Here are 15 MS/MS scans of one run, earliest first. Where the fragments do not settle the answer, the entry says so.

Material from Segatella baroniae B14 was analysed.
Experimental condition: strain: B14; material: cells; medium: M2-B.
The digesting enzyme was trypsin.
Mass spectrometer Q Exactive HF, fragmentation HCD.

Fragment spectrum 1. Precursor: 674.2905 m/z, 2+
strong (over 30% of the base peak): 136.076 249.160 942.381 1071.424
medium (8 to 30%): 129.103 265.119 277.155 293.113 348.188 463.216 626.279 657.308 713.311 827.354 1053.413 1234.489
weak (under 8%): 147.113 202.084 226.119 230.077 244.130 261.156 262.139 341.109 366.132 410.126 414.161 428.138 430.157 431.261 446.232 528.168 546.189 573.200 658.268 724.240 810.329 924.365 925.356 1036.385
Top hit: LYEN(deam)NSYDSNK
ID confidence: 0.98
Elemental formula: C57H82N14O24
Error: +2.8 ppm
Protein: Putative lipoprotein (PBR_1847, D8DUU4)
Protein's organism: Segatella baroniae
Peak annotations:
m/z 147.113: y1
m/z 261.156: y2
m/z 348.188: y3
m/z 463.216: y4
m/z 626.279: y5
m/z 713.311: y6
m/z 827.354: y7
m/z 942.381: y8
m/z 1071.424: y9
m/z 1234.489: y10
m/z 277.155: b2
m/z 129.103: y1-H2O
m/z 244.130: y2-NH3
m/z 810.329: y7-NH3
m/z 924.365: y8-H2O
m/z 925.356: y8-NH3
m/z 1053.413: y9-H2O
m/z 249.160: a2
m/z 202.084: int(NS)
m/z 230.077: int(N(deam)N)
m/z 265.119: int(YE-CO)
m/z 293.113: int(YE)
m/z 366.132: int(SYD)
m/z 136.076: immonium Y

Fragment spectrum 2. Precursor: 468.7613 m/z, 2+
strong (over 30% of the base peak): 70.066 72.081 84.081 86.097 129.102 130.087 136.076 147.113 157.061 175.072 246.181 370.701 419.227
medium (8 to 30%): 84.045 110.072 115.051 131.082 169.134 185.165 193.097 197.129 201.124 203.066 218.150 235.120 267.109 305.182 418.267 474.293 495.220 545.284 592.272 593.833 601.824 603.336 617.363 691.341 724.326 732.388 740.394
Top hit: VPHEVEVK
ID confidence: 0.99
Elemental formula: C42H69N11O13
Error: +0.4 ppm
Protein: Small ribosomal subunit protein uS5 (rpsE, D8E044)
Protein's organism: Segatella baroniae
Peak annotations:
m/z 147.113: y1
m/z 246.181: y2
m/z 474.293: y4
m/z 603.336: y5
m/z 740.394: y6
m/z 370.701: y6^2
m/z 419.227: y7^2
m/z 197.129: b2
m/z 691.341: b6
m/z 129.102: y1-H2O
m/z 130.087: y1-NH3
m/z 169.134: a2
m/z 235.120: int(PH)
m/z 267.109: int(HE)
m/z 495.220: int(HEVE)
m/z 592.272: int(PHEVE)
m/z 70.066: immonium P
m/z 72.081: immonium V
m/z 84.045: immonium E-H2O
m/z 84.081: immonium K-NH3
m/z 110.072: immonium H

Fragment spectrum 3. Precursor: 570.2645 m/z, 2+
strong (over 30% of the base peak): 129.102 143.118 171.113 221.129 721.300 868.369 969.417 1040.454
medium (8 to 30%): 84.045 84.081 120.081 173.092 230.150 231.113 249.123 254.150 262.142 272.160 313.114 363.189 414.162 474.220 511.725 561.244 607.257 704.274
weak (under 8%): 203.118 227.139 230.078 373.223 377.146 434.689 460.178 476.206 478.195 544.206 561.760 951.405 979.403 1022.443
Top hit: VATFNDT(fo)TKD
ID confidence: 0.85
Elemental formula: C48H74N12O20
Error: +0.2 ppm
Protein: Putative immunoreactive 43 kDa antigen PG32 (PBR_2501, D8DZE1)
Protein's organism: Segatella baroniae
Peak annotations:
m/z 262.142: y2
m/z 363.189: y3
m/z 607.257: y5
m/z 721.300: y6
m/z 868.369: y7
m/z 434.689: y7^2
m/z 969.417: y8
m/z 1040.454: y9
m/z 171.113: b2
m/z 272.160: b3
m/z 474.220: y4-H2O
m/z 704.274: y6-NH3
m/z 951.405: y8-H2O
m/z 476.206: y8-H2O^2
m/z 1022.443: y9-H2O
m/z 511.725: y9-H2O^2
m/z 254.150: b3-H2O
m/z 143.118: a2
m/z 173.092: int(AT)
m/z 221.129: int(TF-CO)
m/z 230.078: int(ND)
m/z 230.150: int(TK)
m/z 231.113: int(TF-H2O)
m/z 249.123: int(TF)
m/z 377.146: int(FND)
m/z 478.195: int(TFND)
m/z 84.081: immonium K-NH3
m/z 120.081: immonium F

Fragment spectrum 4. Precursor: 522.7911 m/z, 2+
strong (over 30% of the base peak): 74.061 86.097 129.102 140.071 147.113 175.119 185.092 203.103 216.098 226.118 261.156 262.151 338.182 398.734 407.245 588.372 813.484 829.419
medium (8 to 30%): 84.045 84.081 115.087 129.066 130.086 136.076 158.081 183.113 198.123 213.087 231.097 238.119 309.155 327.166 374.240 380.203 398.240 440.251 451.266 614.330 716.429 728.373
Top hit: ETPQTIINK with an M+1 precursor
ID confidence: 0.99
Elemental formula: C45H78N12O16
Protein: Uncharacterized protein (PBR_1685, D8DVS7)
Protein's organism: Segatella baroniae
Peak annotations:
m/z 147.113: y1
m/z 261.156: y2
m/z 374.240: y3
m/z 588.372: y5
m/z 716.429: y6
m/z 813.484: y7
m/z 407.245: y7^2
m/z 231.097: b2
m/z 129.102: y1-H2O
m/z 130.086: y1-NH3
m/z 398.240: y7-H2O^2
m/z 398.734: y7-NH3^2
m/z 213.087: b2-H2O
m/z 203.103: a2
m/z 309.155: int(TPQ-H2O)
m/z 327.166: int(TPQ)
m/z 440.251: int(PQTI)
m/z 74.061: immonium T
m/z 84.045: immonium E-H2O
m/z 84.081: immonium K-NH3
m/z 86.097: immonium L/I

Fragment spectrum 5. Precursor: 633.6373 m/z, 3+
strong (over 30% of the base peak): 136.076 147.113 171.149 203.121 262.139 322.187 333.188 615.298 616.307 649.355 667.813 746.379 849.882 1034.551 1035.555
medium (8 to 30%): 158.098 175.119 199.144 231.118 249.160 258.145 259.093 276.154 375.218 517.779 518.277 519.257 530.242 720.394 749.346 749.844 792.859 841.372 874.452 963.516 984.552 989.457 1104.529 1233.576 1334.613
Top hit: VVNSYTEDDKINADGTR with an M+2 precursor
ID confidence: 0.99
Elemental formula: C78H125N23O32
Protein: TonB-dependent receptor, plug (PBR_0517, D8DT23)
Protein's organism: Segatella baroniae
Peak annotations:
m/z 175.119: y1
m/z 333.188: y3
m/z 519.257: y5
m/z 746.379: y7
m/z 1104.529: y10
m/z 1233.576: y11
m/z 1334.613: y12
m/z 667.813: y12^2
m/z 749.346: y13^2
m/z 792.859: y14^2
m/z 849.882: y15^2
m/z 199.144: b2
m/z 841.372: y15-NH3^2
m/z 171.149: a2
m/z 136.076: immonium Y
m/z 749.844: y13^2 isotope

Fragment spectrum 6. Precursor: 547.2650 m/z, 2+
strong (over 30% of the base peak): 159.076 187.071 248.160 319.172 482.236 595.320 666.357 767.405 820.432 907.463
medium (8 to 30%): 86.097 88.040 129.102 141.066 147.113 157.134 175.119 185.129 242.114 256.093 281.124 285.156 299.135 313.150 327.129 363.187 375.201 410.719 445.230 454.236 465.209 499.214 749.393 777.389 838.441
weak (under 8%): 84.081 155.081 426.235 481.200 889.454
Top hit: DAS(-h2o)ATAIYGSR
ID confidence: 0.70
Competing matches: DASAT(-h2o)AIYGSR [0.15]
Same sequence; the site is what is uncertain.
Peak annotations under the best match:
m/z 175.119: y1
m/z 319.172: y3
m/z 482.236: y4
m/z 595.320: y5
m/z 666.357: y6
m/z 767.405: y7
m/z 838.441: y8
m/z 907.463: y9
m/z 454.236: y9^2
m/z 187.071: b2
m/z 256.093: b3
m/z 327.129: b4
m/z 499.214: b6
m/z 465.209: y4-NH3
m/z 749.393: y7-H2O
m/z 375.201: y7-H2O^2
m/z 820.432: y8-H2O
m/z 410.719: y8-H2O^2
m/z 889.454: y9-H2O
m/z 445.230: y9-H2O^2
m/z 481.200: b6-H2O
m/z 88.040: a1
m/z 159.076: a2
m/z 299.135: a4
m/z 141.066: int(AS(-h2o))
m/z 157.134: int(AI-CO)
m/z 185.129: int(AI)
m/z 242.114: int(S(-h2o)AT)
m/z 313.150: int(AS(-h2o)AT)
m/z 86.097: immonium L/I

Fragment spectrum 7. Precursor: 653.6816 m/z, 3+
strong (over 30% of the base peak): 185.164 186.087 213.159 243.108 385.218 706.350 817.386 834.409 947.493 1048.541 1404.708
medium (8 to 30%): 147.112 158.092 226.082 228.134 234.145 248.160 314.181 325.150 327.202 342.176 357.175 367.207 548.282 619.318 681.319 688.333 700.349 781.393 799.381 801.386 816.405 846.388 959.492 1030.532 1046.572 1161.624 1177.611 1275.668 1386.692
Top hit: IVNAGVENLTIQSAYHTK with an M+1 precursor
ID confidence: 0.99
Elemental formula: C86H140N24O28
Protein: Uncharacterized protein (PBR_1728, D8DW07)
Protein's organism: Segatella baroniae
Peak annotations:
m/z 147.112: y1
m/z 248.160: y2
m/z 385.218: y3
m/z 548.282: y4
m/z 619.318: y5
m/z 706.350: y6
m/z 834.409: y7
m/z 947.493: y8
m/z 1048.541: y9
m/z 1161.624: y10
m/z 1275.668: y11
m/z 1404.708: y12
m/z 213.159: b2
m/z 327.202: b3
m/z 367.207: y3-H2O
m/z 816.405: y7-H2O
m/z 817.386: y7-NH3
m/z 1030.532: y9-H2O
m/z 1386.692: y12-H2O
m/z 185.164: a2
m/z 158.092: int(NA-CO)
m/z 186.087: int(NA)
m/z 228.134: int(NL)
m/z 243.108: int(NAG)
m/z 342.176: int(VNAG)
m/z 357.175: int(ENL)

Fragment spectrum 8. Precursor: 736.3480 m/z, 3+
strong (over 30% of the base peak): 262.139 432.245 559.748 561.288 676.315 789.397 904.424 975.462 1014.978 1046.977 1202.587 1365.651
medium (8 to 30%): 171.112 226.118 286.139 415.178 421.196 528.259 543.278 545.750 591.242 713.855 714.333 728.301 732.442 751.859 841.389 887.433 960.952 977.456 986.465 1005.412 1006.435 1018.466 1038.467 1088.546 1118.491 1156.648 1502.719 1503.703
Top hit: IGDM(ox)SALHYNIADLDEGLDK with an M+1 precursor
ID confidence: 0.99
Elemental formula: C94H148N24O35S
Protein: Beta-galactosidase (PBR_1723, D8DW02)
Protein's organism: Segatella baroniae
Peak annotations:
m/z 262.139: y2
m/z 432.245: y4
m/z 561.288: y5
m/z 676.315: y6
m/z 789.397: y7
m/z 904.424: y8
m/z 975.462: y9
m/z 1088.546: y10
m/z 1202.587: y11
m/z 1365.651: y12
m/z 1502.719: y13
m/z 751.859: y13^2
m/z 887.433: y16^2
m/z 960.952: y17^2
m/z 1018.466: y18^2
m/z 1046.977: y19^2
m/z 171.112: b2
m/z 286.139: b3
m/z 591.242: b6
m/z 841.389: b8
m/z 421.196: b8^2
m/z 1118.491: b10
m/z 559.748: b10^2
m/z 543.278: y5-H2O
m/z 986.465: y18-CH4SO^2
m/z 1014.978: y19-CH4SO^2
m/z 1038.467: y19-NH3^2
m/z 528.259: int(LHYN)

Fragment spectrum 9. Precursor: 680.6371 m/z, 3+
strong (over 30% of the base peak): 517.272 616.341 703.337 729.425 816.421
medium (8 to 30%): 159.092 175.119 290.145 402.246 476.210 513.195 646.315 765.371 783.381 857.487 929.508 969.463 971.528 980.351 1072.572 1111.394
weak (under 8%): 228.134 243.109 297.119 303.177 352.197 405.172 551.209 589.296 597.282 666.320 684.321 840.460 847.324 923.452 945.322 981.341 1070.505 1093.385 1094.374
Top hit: EGQDTGNYDMIIGGIAN(deam)DR
ID confidence: 0.99
Elemental formula: C83H130N24O34S
Error: -0.4 ppm
Protein: Uncharacterized protein (PBR_0689, D8DYE9)
Protein's organism: Segatella baroniae
Peak annotations:
m/z 175.119: y1
m/z 290.145: y2
m/z 405.172: y3
m/z 476.210: y4
m/z 589.296: y5
m/z 646.315: y6
m/z 703.337: y7
m/z 816.421: y8
m/z 929.508: y9
m/z 980.351: b9
m/z 1111.394: b10
m/z 297.119: b3-H2O
m/z 513.195: b5-H2O
m/z 847.324: b8-H2O
m/z 1093.385: b10-H2O
m/z 1094.374: b10-NH3
m/z 228.134: int(IGG)

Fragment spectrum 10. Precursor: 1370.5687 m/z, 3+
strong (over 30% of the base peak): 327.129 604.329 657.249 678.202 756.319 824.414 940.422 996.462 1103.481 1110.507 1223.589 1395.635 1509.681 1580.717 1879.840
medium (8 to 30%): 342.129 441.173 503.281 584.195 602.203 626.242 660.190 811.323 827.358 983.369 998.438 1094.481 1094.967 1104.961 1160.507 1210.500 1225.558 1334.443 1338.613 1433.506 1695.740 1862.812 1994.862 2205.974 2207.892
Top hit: DSDGDGMPDEWEVANGLNPNDPSDANGDINGDGYTNIEK with an M+2 precursor
ID confidence: 0.60
Competing matches: DSDGDGMPDEWEVAN(deam)GLNPNDPSDANGDINGDGYTNIEK with an M+1 precursor [0.25]
Either deamidation, or the instrument picked a heavier isotope.
Protein: Uncharacterized protein (PBR_1730, D8DW09)
Protein's organism: Segatella baroniae
Peak annotations under the best match:
m/z 503.281: y4
m/z 604.329: y5
m/z 824.414: y7
m/z 996.462: y9
m/z 1110.507: y10
m/z 1223.589: y11
m/z 1338.613: y12
m/z 1395.635: y13
m/z 1509.681: y14
m/z 1580.717: y15
m/z 1695.740: y16
m/z 1879.840: y18
m/z 940.422: y18^2
m/z 1994.862: y19
m/z 2205.974: y21
m/z 1103.481: y21^2
m/z 1160.507: y22^2
m/z 678.202: b7
m/z 1334.443: b12
m/z 1433.506: b13
m/z 1862.812: y18-NH3
m/z 1094.481: y21-H2O^2
m/z 1094.967: y21-NH3^2
m/z 660.190: b7-H2O
m/z 327.129: int(PND)
m/z 342.129: int(PDE)
m/z 441.173: int(NPND)
m/z 626.242: int(PNDPSD)
m/z 657.249: int(PDEWE)
m/z 756.319: int(PDEWEV)

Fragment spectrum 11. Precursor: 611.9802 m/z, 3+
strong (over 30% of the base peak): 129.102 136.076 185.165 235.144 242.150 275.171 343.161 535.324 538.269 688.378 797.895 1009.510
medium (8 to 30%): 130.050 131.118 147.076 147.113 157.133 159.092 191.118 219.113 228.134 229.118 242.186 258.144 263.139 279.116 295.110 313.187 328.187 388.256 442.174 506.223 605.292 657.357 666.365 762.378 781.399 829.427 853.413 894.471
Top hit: VYLNDITGQYMFIKQ with an M+1 precursor
ID confidence: 0.99
Elemental formula: C85H129N19O24S
Protein: Outer membrane protein (PBR_0330, D8DXY1)
Protein's organism: Segatella baroniae
Peak annotations:
m/z 147.076: y1
m/z 275.171: y2
m/z 388.256: y3
m/z 535.324: y4
m/z 666.365: y5
m/z 829.427: y6
m/z 263.139: b2
m/z 605.292: b5
m/z 130.050: y1-NH3
m/z 258.144: y2-NH3
m/z 235.144: a2
m/z 343.161: int(LND)
m/z 506.223: int(YLND)
m/z 136.076: immonium Y

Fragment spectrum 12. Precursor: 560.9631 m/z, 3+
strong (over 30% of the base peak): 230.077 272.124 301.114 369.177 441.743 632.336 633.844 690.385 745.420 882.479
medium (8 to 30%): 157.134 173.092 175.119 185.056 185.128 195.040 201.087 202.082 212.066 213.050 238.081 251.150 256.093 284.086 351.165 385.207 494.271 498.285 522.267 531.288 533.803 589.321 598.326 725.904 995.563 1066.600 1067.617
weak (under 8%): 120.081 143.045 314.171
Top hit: DNALAEALHLTNIER with an M+1 precursor
ID confidence: 0.99
Elemental formula: C71H118N22O25
Protein: non-reducing end alpha-L-arabinofuranosidase (PBR_2496, D8DZD6)
Protein's organism: Segatella baroniae
Peak annotations:
m/z 175.119: y1
m/z 531.288: y4
m/z 632.336: y5
m/z 745.420: y6
m/z 882.479: y7
m/z 441.743: y7^2
m/z 995.563: y8
m/z 498.285: y8^2
m/z 1066.600: y9
m/z 533.803: y9^2
m/z 598.326: y10^2
m/z 633.844: y11^2
m/z 690.385: y12^2
m/z 725.904: y13^2
m/z 230.077: b2
m/z 301.114: b3
m/z 589.321: y10-H2O^2
m/z 212.066: b2-H2O
m/z 213.050: b2-NH3
m/z 284.086: b3-NH3
m/z 202.082: a2
m/z 157.134: int(AL-CO)
m/z 173.092: int(AE-CO)
m/z 185.128: int(AL)
m/z 201.087: int(AE)
m/z 251.150: int(LH)
m/z 272.124: int(AEA)
m/z 314.171: int(LAE)
m/z 385.207: int(ALAE)

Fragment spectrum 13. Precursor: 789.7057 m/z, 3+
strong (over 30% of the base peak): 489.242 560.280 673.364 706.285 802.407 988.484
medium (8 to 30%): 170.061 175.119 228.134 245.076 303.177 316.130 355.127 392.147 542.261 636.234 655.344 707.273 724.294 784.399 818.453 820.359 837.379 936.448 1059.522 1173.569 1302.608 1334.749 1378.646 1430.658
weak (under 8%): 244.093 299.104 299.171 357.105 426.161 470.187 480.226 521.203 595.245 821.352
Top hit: EDFFNAIVQENAWELAGEGAR with an M+1 precursor
ID confidence: 0.99
Elemental formula: C105H152N28O35
Protein: Putative RagB/SusD domain protein (PBR_0605, D8DZJ9)
Protein's organism: Segatella baroniae
Peak annotations:
m/z 175.119: y1
m/z 303.177: y3
m/z 489.242: y5
m/z 560.280: y6
m/z 673.364: y7
m/z 802.407: y8
m/z 988.484: y9
m/z 1059.522: y10
m/z 1173.569: y11
m/z 1302.608: y12
m/z 1430.658: y13
m/z 245.076: b2
m/z 392.147: b3
m/z 724.294: b6
m/z 837.379: b7
m/z 936.448: b8
m/z 784.399: y8-H2O
m/z 521.203: b4-H2O
m/z 636.234: b5-NH3
m/z 706.285: b6-H2O
m/z 707.273: b6-NH3
m/z 820.359: b7-NH3
m/z 228.134: int(VQ)
m/z 244.093: int(EN)
m/z 299.171: int(NAI)
m/z 316.130: int(WE)
m/z 480.226: int(FFNA)

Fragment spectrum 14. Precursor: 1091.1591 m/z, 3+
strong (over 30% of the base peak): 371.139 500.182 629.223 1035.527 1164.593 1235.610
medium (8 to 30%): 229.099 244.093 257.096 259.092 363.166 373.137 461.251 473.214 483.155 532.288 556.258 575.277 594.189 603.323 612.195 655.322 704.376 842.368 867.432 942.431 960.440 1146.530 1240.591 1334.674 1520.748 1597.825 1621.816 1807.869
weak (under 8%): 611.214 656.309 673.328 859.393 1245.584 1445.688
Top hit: C(pyrocam)LNEEYPNFNTVGETWVAEPAYTAAWQK
ID confidence: 0.75
Peak annotations:
m/z 461.251: y3
m/z 532.288: y4
m/z 603.323: y5
m/z 704.376: y6
m/z 867.432: y7
m/z 1035.527: y9
m/z 1235.610: y11
m/z 1334.674: y12
m/z 1520.748: y13
m/z 1621.816: y14
m/z 1807.869: y16
m/z 1240.591: y22^2
m/z 257.096: b2
m/z 371.139: b3
m/z 500.182: b4
m/z 629.223: b5
m/z 483.155: b4-NH3
m/z 611.214: b5-H2O
m/z 612.195: b5-NH3
m/z 229.099: a2
m/z 244.093: int(NE)
m/z 259.092: int(EE)
m/z 363.166: int(FNT)
m/z 373.137: int(NEE)
m/z 473.214: int(PNFN)
m/z 673.328: int(PNFNTV)

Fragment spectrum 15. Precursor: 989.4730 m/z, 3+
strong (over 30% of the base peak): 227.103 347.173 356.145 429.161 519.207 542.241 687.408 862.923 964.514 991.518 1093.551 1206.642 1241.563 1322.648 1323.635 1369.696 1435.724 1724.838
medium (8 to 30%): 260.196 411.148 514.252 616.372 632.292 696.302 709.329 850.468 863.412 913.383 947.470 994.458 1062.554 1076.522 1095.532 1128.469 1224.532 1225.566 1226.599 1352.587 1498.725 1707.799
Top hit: AQFAQYGM(ox)TNIPEEYLENYANEILK with an M+1 precursor
ID confidence: 0.99
Elemental formula: C133H197N31O44S
Protein: Trigger factor (tig, D8DZV9)
Protein's organism: Segatella baroniae
Peak annotations:
m/z 260.196: y2
m/z 616.372: y5
m/z 687.408: y6
m/z 850.468: y7
m/z 964.514: y8
m/z 1093.551: y9
m/z 1206.642: y10
m/z 1369.696: y11
m/z 1498.725: y12
m/z 1724.838: y14
m/z 862.923: y14^2
m/z 347.173: b3
m/z 709.329: b6
m/z 913.383: b8
m/z 1128.469: b10
m/z 1241.563: b11
m/z 947.470: y8-NH3
m/z 1076.522: y9-NH3
m/z 1707.799: y14-NH3
m/z 1224.532: b11-NH3
m/z 227.103: int(PE)
m/z 356.145: int(PEE)
m/z 519.207: int(PEEY)
m/z 632.292: int(PEEYL)